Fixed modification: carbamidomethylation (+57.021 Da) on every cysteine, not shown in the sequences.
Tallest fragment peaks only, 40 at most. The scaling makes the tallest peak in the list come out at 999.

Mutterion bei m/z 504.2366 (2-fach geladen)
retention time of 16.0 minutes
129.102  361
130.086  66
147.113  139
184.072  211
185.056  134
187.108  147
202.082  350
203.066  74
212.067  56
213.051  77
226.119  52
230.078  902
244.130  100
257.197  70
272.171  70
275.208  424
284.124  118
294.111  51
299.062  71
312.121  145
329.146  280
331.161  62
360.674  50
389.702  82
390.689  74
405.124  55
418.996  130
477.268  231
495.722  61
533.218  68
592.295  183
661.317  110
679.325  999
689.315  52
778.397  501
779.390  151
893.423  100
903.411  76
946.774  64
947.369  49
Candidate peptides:
* NDVSDSDKK 99%
Formula: C39H66N12O19; Monoisotopic mass: 1006.4567 Da; Mass error: +1.9 ppm; Bond coverage: 7 of 8; Order not shown by the fragments: S6-D7
Matched peaks: y1 (147.113), y2 (275.208), y4 (477.268), y5 (592.295), y6 (679.325), y7 (778.397), y7++ (389.702), y8 (893.423), b2 (230.078), b3 (329.146), y1-H2O (129.102), y1-NH3 (130.086), y2-H2O (257.197), y6-H2O (661.317), y6-H2O++ (331.161), b2-H2O (212.067), b2-NH3 (213.051), b3-NH3 (312.121), a2 (202.082), parent-NH3++ (495.722), int SD-H2O (185.056), int VS (187.108), int SD (203.066), int DK (244.130), int SDSD (405.124)

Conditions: Enzymatic digestion was performed using trypsin. Note that the data were acquired on Q Exactive with HCD fragmentation.